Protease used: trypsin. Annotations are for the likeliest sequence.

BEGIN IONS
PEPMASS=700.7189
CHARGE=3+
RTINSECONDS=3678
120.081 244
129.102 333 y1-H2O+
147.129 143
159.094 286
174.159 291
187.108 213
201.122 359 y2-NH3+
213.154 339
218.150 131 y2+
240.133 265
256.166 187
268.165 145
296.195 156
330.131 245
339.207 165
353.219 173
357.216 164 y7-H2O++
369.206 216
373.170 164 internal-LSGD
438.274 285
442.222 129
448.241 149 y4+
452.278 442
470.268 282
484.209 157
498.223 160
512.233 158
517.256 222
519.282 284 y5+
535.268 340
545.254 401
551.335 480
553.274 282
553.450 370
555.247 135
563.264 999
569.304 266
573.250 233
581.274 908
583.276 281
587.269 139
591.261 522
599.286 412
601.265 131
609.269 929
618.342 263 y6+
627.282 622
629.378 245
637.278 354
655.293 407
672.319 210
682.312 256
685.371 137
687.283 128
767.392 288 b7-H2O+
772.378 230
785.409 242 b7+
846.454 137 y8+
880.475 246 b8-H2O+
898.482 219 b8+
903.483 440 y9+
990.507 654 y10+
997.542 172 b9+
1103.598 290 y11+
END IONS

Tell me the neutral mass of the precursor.
Subtract 1.00728 from the m/z and multiply the result by 3: 2099.135 Da.

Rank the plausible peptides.
VLINDETIVLSGDLVATEAK
Match confidence: 99%
Runners-up: none in contention

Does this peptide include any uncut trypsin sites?
Count: 0.